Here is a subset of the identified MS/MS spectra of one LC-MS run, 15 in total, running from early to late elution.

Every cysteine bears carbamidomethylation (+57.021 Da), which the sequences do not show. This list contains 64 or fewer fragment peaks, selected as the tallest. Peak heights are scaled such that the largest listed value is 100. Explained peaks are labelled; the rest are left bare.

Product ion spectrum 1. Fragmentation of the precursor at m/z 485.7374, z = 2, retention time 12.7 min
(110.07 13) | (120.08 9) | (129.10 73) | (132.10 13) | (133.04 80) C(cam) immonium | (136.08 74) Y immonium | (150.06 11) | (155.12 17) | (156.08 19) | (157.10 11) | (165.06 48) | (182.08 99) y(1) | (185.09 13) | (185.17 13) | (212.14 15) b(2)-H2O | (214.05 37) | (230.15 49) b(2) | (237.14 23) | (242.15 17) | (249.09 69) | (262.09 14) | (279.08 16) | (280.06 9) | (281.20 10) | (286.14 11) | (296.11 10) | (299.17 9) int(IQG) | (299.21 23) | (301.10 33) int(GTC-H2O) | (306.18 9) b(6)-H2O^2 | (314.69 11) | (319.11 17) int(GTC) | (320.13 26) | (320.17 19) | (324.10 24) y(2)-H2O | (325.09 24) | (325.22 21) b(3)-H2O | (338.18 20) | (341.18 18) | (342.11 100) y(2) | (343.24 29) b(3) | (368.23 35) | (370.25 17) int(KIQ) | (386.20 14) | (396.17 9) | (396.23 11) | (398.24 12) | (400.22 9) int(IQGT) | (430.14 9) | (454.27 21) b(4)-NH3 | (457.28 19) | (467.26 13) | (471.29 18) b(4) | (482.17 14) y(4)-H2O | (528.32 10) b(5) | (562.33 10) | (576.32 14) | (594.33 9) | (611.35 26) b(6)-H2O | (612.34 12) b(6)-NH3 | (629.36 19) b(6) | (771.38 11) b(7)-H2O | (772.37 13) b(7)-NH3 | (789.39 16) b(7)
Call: TKIQGTCY (0.99)
Modifications: only the fixed ones | Molecular formula: C41H67N11O14S | Precursor error: +1.3 ppm | Explained intensity: 50% | Source protein: Beta-defensin 1 (DEFB1, P60022) | Order not fixed by the main ion series: T1-K2

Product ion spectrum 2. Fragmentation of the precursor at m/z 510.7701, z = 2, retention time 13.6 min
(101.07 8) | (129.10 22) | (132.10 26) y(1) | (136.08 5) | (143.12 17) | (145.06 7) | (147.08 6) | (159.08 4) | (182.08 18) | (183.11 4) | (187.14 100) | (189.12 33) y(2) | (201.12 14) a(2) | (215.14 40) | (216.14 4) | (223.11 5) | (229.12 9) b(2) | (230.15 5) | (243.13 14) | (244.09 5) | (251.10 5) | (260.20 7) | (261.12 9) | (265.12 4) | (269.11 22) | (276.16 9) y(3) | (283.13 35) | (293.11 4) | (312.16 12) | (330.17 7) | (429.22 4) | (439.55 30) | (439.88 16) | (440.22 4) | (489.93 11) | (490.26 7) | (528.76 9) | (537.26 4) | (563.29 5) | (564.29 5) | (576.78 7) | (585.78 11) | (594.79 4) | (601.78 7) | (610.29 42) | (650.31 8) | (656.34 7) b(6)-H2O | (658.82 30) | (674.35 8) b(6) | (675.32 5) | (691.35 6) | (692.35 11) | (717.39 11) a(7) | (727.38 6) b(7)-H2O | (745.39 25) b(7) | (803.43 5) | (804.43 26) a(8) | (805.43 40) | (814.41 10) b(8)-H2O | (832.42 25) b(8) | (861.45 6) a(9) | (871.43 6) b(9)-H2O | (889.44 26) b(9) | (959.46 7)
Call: EVRTSTASGL (0.99)
Modifications: none | Molecular formula: C41H73N13O17 | Precursor error: +0.9 ppm | Explained intensity: 28% | Source protein: Basement membrane-specific heparan sulfate proteoglycan core protein (HSPG2, P98160) | Order not fixed by the main ion series: E1-V2, R3-T6

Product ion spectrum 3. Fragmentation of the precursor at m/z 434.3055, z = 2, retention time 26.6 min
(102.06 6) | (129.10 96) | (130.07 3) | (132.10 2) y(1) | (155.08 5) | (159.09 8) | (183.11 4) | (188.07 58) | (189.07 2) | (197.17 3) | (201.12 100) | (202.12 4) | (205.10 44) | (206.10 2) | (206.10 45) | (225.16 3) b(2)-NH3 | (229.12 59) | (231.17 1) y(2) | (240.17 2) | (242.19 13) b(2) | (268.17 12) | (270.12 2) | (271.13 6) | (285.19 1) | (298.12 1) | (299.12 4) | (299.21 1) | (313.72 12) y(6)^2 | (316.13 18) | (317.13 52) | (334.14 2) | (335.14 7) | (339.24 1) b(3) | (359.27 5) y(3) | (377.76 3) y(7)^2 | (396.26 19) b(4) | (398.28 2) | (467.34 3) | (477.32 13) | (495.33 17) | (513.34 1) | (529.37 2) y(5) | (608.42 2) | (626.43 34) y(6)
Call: LKPGLKVL (0.90)
Modifications: none | Molecular formula: C42H78N10O9 | Precursor error: +1.3 ppm | Explained intensity: 14% | Source protein: Monocyte differentiation antigen CD14 (CD14, P08571) | Order not fixed by the main ion series: none

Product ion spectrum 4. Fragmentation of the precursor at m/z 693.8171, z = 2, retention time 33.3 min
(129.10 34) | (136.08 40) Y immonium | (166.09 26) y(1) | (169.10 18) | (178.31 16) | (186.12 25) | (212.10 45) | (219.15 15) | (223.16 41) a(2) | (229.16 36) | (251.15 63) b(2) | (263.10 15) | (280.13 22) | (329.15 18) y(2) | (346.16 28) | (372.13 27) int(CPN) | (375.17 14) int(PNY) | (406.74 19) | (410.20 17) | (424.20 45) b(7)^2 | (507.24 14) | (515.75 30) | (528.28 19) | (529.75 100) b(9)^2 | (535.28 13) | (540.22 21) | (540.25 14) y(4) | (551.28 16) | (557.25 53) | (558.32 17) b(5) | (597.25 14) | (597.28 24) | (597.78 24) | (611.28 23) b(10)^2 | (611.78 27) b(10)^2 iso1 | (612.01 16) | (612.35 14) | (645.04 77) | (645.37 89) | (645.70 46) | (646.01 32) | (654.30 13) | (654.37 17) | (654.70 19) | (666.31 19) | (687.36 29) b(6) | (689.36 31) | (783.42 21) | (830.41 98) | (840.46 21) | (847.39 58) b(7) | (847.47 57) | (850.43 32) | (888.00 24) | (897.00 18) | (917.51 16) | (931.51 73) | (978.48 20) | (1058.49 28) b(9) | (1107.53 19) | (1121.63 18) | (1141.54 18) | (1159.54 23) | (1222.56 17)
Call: HLVAHECPNYF (0.99)
Modifications: only the fixed ones | Molecular formula: C63H87N17O17S | Precursor error: +0.7 ppm | Explained intensity: 30% | Source protein: Aflatoxin B1 aldehyde reductase member 2 (AKR7A2, O43488) | Order not fixed by the main ion series: H1-L2, V3-H5, P8-N9

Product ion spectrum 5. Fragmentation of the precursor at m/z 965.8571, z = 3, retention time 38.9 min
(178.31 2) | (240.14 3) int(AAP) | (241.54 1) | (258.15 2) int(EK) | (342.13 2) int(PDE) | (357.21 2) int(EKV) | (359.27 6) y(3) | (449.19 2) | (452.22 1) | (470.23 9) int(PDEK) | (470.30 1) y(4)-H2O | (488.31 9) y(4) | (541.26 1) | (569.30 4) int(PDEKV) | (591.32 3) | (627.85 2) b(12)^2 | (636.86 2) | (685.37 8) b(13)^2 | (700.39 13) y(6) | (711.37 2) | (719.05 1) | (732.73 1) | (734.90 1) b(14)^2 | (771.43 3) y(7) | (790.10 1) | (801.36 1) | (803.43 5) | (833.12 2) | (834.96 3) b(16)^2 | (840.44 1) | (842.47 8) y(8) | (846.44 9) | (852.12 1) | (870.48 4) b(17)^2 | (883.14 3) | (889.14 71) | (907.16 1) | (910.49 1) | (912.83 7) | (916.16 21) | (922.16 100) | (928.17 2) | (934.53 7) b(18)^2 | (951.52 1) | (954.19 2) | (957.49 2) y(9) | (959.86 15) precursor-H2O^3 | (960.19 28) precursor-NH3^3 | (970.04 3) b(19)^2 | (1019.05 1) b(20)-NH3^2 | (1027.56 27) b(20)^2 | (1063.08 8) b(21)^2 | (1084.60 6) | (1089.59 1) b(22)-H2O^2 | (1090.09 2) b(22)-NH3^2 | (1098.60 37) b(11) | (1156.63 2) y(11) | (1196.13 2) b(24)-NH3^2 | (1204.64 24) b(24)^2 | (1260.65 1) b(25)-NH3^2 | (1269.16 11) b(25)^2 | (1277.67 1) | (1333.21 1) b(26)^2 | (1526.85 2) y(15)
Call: VAVEERKAAGSRDVSLAKADAAPDEKVL (0.99)
Modifications: none | Molecular formula: C123H211N37O43 | Precursor error: +1.1 ppm | Explained intensity: 50% | Source protein: Polymeric immunoglobulin receptor (PIGR, P01833) | Order not fixed by the main ion series: V1-S11, S15-L16, P23-D24, V27-L28

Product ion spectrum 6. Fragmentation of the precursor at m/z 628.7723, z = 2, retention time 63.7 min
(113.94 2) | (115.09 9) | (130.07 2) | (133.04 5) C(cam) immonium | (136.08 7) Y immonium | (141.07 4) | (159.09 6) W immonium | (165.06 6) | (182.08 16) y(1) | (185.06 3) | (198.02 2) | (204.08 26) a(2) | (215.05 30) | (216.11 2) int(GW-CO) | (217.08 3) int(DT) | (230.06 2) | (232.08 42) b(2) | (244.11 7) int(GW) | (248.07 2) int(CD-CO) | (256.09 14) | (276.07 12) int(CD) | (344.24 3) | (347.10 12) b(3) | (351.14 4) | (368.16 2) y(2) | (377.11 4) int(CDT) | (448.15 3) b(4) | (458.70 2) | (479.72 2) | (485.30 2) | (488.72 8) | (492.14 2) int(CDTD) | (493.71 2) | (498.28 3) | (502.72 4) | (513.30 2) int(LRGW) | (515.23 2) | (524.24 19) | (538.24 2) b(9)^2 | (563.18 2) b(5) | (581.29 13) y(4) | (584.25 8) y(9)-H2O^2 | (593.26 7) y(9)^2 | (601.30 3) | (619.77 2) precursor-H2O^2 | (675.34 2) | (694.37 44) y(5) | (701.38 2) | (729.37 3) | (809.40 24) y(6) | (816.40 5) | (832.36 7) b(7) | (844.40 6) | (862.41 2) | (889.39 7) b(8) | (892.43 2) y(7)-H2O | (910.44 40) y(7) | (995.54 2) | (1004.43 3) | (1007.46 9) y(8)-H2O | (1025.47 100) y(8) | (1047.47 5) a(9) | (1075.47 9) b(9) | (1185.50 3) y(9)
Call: ACDTDLRGWY (0.99)
Modifications: only the fixed ones | Molecular formula: C54H77N15O18S | Precursor error: +0.7 ppm | Explained intensity: 74% | Source protein: Uromodulin (UMOD, P07911) | Order not fixed by the main ion series: none

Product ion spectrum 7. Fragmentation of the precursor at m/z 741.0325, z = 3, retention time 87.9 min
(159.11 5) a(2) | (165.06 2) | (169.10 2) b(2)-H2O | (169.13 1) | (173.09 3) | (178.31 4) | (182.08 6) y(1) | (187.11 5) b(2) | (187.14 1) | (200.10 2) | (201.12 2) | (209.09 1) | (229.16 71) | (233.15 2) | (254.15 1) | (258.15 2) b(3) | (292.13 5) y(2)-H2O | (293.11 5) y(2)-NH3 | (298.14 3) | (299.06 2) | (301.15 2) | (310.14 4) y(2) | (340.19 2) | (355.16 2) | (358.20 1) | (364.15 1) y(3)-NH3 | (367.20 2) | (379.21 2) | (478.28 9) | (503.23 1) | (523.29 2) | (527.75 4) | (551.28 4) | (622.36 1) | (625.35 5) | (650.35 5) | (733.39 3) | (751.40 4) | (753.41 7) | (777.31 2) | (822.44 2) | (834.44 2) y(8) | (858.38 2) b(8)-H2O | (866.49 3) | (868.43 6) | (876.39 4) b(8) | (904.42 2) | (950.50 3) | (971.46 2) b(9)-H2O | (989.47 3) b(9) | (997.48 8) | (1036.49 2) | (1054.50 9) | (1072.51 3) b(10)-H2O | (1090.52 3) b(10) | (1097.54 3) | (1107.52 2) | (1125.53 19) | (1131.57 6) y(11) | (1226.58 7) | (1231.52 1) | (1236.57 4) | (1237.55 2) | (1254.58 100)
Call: SVATQTCQITPAEGPVVTAQY (0.90)
Modifications: only the fixed ones | Molecular formula: C95H153N25O34S | Precursor error: +1.1 ppm | Explained intensity: 15% | Source protein: Kininogen-1 (KNG1, P01042) | Order not fixed by the main ion series: S1-V2, T4-Q8, P11-E13, G14-A19

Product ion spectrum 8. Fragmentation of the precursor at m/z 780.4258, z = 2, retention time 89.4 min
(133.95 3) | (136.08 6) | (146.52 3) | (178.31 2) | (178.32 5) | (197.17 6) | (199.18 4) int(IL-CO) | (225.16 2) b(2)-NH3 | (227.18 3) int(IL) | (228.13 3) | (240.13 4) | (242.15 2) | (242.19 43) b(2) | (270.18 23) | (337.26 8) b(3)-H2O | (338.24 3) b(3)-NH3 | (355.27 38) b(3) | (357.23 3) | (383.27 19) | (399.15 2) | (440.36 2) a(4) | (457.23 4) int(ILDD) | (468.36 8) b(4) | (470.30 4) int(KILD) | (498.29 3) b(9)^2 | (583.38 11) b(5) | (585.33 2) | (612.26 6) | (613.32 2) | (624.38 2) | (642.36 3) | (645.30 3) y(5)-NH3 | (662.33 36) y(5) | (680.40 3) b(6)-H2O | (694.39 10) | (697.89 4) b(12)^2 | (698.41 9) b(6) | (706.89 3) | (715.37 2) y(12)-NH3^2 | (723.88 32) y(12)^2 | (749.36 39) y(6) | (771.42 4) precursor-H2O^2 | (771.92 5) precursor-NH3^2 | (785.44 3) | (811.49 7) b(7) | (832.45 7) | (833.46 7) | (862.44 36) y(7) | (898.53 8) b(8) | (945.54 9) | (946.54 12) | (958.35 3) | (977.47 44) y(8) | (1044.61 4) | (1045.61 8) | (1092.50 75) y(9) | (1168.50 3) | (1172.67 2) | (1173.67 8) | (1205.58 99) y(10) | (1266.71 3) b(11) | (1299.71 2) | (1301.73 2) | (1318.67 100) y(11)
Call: IKILDDLSPRDQF (0.99)
Modifications: none | Molecular formula: C70H114N18O22 | Precursor error: +1.0 ppm | Explained intensity: 78% | Source protein: Inter-alpha-trypsin inhibitor heavy chain H4 (ITIH4, Q14624) | Order not fixed by the main ion series: R10-D11
Likely co-fragmented peptide: GTVQQVISERVTQL/2 at m/z 779.43, with 832.45 [y(7)]; 945.54 [y(8)]; 1044.61 [y(9)]; 1172.67 [y(10)]

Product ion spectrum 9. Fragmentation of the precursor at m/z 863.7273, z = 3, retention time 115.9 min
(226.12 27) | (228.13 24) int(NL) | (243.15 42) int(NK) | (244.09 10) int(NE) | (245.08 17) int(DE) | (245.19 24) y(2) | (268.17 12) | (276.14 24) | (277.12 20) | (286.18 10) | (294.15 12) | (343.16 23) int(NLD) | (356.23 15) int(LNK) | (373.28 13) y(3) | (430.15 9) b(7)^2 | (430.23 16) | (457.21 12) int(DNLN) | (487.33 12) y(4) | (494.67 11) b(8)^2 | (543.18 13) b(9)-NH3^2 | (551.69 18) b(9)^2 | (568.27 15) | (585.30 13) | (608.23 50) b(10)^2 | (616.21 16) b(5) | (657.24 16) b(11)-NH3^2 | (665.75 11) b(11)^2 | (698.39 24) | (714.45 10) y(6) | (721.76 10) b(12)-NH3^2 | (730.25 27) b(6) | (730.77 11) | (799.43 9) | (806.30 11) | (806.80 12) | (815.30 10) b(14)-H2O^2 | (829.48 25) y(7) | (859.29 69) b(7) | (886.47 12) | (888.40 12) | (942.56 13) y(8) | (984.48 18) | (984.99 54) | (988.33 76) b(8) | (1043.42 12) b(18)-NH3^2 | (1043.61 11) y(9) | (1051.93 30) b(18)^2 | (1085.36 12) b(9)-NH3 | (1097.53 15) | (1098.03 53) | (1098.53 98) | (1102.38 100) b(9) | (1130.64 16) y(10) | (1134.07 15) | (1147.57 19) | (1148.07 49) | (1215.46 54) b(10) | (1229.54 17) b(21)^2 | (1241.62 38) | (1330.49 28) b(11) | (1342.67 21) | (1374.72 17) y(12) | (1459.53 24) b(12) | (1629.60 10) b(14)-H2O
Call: HTM(+15.99)DDNEENLDESTIDNLNKIL (0.99)
Modifications: oxidation on M3 | Molecular formula: C105H169N29O45S | Precursor error: +2.0 ppm | Explained intensity: 59% | Source protein: Glutaminyl-peptide cyclotransferase (QPCT, Q16769) | Order not fixed by the main ion series: H1-D5, N17-L18

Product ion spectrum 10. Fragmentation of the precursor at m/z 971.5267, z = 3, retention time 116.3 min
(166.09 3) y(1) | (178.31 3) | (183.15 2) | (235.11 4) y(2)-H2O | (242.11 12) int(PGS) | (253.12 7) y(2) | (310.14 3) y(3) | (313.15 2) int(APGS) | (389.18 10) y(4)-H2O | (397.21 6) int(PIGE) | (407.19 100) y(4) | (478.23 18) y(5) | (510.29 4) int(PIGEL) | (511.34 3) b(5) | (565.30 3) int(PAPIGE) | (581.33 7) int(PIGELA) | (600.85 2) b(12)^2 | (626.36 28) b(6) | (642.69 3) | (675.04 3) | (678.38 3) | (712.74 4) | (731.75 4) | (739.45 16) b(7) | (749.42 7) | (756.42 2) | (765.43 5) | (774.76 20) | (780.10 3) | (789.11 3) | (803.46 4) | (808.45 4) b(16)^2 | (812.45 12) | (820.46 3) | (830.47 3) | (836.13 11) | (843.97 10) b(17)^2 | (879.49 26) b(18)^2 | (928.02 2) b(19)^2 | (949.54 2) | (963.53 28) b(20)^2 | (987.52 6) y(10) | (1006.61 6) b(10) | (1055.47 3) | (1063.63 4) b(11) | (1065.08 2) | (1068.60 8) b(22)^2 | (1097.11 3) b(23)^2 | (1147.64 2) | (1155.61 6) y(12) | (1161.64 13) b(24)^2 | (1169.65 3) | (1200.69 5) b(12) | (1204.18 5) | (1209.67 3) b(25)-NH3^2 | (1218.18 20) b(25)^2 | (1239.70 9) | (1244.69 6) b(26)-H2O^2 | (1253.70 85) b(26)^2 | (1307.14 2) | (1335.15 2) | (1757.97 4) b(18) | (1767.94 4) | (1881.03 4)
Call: RAVAIDLPGLGHSKEAAAPAPIGELAPGSF (0.99)
Modifications: none | Molecular formula: C131H210N36O39 | Precursor error: +0.9 ppm | Explained intensity: 78% | Source protein: Putative protein-lysine deacylase ABHD14B (ABHD14B, Q96IU4) | Order not fixed by the main ion series: R1-I5, P8-L10, S13-A16, P21-I22

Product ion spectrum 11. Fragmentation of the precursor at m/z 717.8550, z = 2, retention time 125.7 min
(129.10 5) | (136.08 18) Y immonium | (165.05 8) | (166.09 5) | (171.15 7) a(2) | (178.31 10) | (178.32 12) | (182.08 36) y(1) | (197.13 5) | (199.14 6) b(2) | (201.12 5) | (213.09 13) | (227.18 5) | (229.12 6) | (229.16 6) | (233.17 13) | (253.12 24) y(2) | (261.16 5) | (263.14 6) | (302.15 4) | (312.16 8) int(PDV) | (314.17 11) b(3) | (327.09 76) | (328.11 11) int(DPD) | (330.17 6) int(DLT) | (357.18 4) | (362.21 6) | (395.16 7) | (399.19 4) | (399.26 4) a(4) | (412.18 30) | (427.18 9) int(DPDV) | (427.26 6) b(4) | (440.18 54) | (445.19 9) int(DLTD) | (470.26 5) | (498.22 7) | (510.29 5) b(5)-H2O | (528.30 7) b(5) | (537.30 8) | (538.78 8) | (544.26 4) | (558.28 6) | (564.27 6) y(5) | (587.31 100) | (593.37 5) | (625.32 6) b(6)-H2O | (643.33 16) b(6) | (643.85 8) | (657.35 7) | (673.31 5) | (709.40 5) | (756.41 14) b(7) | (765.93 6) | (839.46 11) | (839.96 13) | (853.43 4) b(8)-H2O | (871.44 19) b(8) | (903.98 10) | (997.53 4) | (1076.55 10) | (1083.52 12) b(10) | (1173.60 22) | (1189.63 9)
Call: VVDLTDIDPDVAY (0.99)
Modifications: none | Molecular formula: C64H99N13O24 | Precursor error: +2.0 ppm | Explained intensity: 31% | Source protein: Leukotriene A-4 hydrolase (LTA4H, P09960) | Order not fixed by the main ion series: P9-D10

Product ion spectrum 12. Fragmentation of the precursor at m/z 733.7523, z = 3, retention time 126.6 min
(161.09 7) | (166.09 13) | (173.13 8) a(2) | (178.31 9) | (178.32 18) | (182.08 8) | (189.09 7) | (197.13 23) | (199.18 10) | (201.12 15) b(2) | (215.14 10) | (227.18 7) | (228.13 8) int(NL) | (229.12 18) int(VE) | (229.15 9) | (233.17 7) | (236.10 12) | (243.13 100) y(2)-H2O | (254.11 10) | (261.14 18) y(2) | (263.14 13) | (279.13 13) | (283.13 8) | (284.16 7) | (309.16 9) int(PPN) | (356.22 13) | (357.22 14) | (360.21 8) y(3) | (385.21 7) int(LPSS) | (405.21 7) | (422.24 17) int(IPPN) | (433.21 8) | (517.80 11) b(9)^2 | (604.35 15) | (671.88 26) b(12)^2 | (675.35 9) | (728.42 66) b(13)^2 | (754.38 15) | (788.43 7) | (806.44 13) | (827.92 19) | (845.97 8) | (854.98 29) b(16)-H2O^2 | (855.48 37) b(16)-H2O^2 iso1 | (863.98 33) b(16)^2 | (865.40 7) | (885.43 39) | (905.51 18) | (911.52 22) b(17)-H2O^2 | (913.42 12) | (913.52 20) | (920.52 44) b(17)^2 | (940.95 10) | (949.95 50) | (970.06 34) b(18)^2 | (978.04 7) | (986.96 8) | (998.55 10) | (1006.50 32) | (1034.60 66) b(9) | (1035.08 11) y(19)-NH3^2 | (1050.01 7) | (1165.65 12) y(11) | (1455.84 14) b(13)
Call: ISKNHLVEIPPNLPSSLVEL (0.90)
Modifications: none | Molecular formula: C100H167N25O30 | Precursor error: +1.8 ppm | Explained intensity: 53% | Source protein: Biglycan (BGN, P21810) | Order not fixed by the main ion series: I1-S2, K3-I9, P10-N12, P14-S16, E19-L20

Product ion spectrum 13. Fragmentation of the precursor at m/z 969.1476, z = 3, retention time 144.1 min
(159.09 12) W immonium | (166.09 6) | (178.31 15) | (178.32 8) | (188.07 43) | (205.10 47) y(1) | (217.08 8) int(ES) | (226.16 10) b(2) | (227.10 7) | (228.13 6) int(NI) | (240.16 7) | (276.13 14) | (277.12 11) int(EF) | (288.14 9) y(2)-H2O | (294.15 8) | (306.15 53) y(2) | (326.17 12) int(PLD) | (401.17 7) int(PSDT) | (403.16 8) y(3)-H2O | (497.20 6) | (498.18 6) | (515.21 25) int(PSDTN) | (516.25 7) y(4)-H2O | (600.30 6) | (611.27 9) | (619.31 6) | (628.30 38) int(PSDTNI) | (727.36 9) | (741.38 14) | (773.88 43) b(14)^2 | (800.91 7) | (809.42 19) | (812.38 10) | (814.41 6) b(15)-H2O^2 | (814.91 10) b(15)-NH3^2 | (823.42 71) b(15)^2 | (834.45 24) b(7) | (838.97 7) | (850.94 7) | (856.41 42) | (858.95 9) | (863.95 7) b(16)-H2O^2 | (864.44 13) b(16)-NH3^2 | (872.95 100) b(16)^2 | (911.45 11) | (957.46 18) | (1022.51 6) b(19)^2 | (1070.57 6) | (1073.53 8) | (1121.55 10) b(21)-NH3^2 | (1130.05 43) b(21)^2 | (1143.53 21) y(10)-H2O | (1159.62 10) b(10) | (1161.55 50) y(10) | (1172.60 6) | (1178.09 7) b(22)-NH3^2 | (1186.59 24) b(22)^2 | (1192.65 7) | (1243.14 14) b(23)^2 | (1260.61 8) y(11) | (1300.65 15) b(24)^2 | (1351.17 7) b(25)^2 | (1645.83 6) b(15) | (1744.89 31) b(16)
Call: KPGKEFFPLDESGNVVPSDTNILDTW (0.90)
Modifications: none | Molecular formula: C132H197N31O43 | Precursor error: +1.0 ppm | Explained intensity: 71% | Source protein: Aldo-keto reductase family 1 member B1 (AKR1B1, P15121) | Order not fixed by the main ion series: K1-P2, G3-F7, P8-D10, E11-N14, P17-D19, T20-N21

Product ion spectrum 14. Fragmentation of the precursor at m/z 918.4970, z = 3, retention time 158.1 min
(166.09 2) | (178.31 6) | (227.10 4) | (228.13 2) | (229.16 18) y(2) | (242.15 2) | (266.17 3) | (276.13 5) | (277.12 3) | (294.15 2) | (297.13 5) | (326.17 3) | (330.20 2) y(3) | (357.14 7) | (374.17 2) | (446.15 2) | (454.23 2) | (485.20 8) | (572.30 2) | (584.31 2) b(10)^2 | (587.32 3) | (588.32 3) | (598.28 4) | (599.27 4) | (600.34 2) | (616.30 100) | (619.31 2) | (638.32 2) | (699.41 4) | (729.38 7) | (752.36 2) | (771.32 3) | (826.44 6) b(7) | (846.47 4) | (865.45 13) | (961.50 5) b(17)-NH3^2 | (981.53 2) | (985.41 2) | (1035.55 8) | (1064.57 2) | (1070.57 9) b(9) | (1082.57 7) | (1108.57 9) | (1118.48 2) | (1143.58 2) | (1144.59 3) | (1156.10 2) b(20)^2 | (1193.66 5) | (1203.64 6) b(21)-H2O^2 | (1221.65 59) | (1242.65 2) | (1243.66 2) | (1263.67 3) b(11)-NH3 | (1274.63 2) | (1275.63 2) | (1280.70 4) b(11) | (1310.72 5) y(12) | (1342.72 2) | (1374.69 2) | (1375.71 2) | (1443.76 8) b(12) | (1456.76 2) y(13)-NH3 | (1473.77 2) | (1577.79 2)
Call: EIRLAQDPFPLYPGEVLEKDITPL (0.90)
Modifications: none | Molecular formula: C128H201N29O38 | Precursor error: +0.2 ppm | Explained intensity: 18% | Source protein: Major vault protein (MVP, Q14764) | Order not fixed by the main ion series: E1-D7, P8-F9, P13-D20, P23-L24

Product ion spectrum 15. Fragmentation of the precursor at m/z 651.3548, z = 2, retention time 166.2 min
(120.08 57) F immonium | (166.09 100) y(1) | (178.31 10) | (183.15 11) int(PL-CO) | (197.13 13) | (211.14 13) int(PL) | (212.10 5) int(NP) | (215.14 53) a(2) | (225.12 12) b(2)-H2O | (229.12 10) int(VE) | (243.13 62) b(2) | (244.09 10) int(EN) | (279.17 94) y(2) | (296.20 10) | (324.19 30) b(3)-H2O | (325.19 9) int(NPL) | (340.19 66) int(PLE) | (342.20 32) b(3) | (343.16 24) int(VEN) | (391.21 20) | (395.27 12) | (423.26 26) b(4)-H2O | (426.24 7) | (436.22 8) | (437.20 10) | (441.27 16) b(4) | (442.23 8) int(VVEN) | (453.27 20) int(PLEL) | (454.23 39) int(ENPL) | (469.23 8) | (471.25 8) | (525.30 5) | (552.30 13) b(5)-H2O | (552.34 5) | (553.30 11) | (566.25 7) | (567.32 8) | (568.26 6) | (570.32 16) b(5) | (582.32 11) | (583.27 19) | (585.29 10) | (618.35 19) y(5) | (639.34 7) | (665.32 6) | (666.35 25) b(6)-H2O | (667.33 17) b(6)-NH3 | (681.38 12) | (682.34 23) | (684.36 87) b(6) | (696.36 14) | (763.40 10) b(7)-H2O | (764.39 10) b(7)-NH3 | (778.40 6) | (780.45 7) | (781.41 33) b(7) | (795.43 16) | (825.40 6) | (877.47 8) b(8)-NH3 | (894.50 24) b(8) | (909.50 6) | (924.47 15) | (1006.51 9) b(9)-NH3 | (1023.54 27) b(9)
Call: ELVVENPLELF (0.99)
Modifications: none | Molecular formula: C61H96N12O19 | Precursor error: +2.7 ppm | Explained intensity: 76% | Source protein: Protocadherin gamma-C3 (PCDHGC3, Q9UN70) | Order not fixed by the main ion series: E1-L2

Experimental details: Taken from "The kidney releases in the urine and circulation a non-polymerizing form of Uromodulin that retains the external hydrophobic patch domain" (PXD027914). Material from Homo sapiens was analysed. Sample details: method: Orbitrap Fusion Lumos, chymotrypsin digest, EThcD. Enzymatic digestion was performed using chymotrypsin. Fragmented using HCD.